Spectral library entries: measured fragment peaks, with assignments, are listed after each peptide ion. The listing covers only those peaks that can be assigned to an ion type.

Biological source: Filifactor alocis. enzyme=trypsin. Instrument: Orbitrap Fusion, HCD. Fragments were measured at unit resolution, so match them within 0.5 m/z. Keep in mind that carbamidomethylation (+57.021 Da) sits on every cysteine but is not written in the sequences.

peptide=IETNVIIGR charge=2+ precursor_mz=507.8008
peak 175.22 I=0.043 y1
peak 215.12 I=0.470 a2
peak 232.14 I=0.113 y2
peak 243.14 I=0.346 b2
peak 326.31 I=0.050 b3-H2O
peak 327.12 I=0.132 y3-H2O or b3-NH3
peak 344.24 I=0.053 b3
peak 345.13 I=0.281 y3
peak 458.31 I=0.583 y4
peak 459.26 I=0.111 y4+i
peak 498.88 I=0.052 precursor-H2O(2+)
peak 557.26 I=0.193 b5
peak 558.45 I=0.071 b5+i
peak 671.43 I=0.185 y6
peak 672.39 I=0.051 y6+i
peak 772.37 I=1.000 y7
peak 773.41 I=0.293 y7+i
peak 883.47 I=0.095 y8-H2O
peak 901.42 I=0.429 y8
peak 902.43 I=0.114 y8+i
Estimated confidence: 0.99

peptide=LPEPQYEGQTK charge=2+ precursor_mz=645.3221
peak 147.14 I=0.028 y1
peak 182.99 I=0.126 a2
peak 211.14 I=0.249 b2
peak 248.03 I=0.086 y2
peak 312.09 I=0.035 a3
peak 340.13 I=0.285 b3
peak 427.25 I=0.056 y7(2+)
peak 433.21 I=0.102 y4
peak 475.85 I=0.685 y8(2+)
peak 562.29 I=0.117 y5
peak 563.29 I=0.041 y5+i
peak 588.84 I=0.519 y10(2+)
peak 725.30 I=0.164 y6
peak 726.25 I=0.058 y6+i
peak 836.35 I=0.031 y7-NH3
peak 853.45 I=0.063 y7
peak 857.33 I=0.046 b7
peak 933.35 I=0.041 y8-NH3
peak 950.29 I=1.000 y8
peak 951.29 I=0.440 y8+i
peak 1079.41 I=0.167 y9
peak 1080.42 I=0.053 y9+i
peak 1143.42 I=0.023 b10
Estimated confidence: 0.99

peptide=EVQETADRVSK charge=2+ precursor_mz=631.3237
peak 147.13 I=0.144 y1
peak 201.08 I=0.317 a2
peak 211.04 I=0.154 b2-H2O
peak 229.12 I=0.175 b2
peak 234.16 I=0.281 y2
peak 357.12 I=0.128 b3
peak 489.43 I=0.488 y4
peak 490.34 I=0.167 y4+i
peak 567.11 I=0.426 y10(2+)
peak 604.38 I=0.178 y5
peak 622.63 I=1.000 precursor-H2O(2+)
peak 675.27 I=0.234 y6
peak 776.31 I=0.733 y7
peak 777.40 I=0.296 y7+i
peak 905.37 I=0.411 y8
peak 906.29 I=0.281 y8+i
peak 1033.38 I=0.143 y9
Estimated confidence: 0.99

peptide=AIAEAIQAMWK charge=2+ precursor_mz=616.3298
peak 147.12 I=0.066 y1
peak 157.09 I=1.000 a2
peak 185.07 I=0.501 b2
peak 256.14 I=0.152 b3
peak 315.13 I=0.022 y2-H2O
peak 333.18 I=0.148 y2
peak 357.18 I=0.040 a4
peak 385.24 I=0.094 b4
peak 456.27 I=0.065 b5
peak 464.18 I=0.118 y3
peak 524.29 I=0.023 y9(2+)
peak 535.20 I=0.159 y4
peak 536.23 I=0.044 y4+i
peak 569.39 I=0.027 b6
peak 663.26 I=0.190 y5
peak 664.25 I=0.062 y5+i
peak 776.32 I=0.218 y6
peak 777.28 I=0.072 y6+i
peak 847.39 I=0.419 y7
peak 848.34 I=0.160 y7+i
peak 958.34 I=0.022 y8-H2O
peak 959.35 I=0.024 y8-NH3
peak 976.37 I=0.233 y8
peak 977.42 I=0.113 y8+i
peak 1047.38 I=0.699 y9
peak 1048.37 I=0.367 y9+i
Estimated confidence: 0.99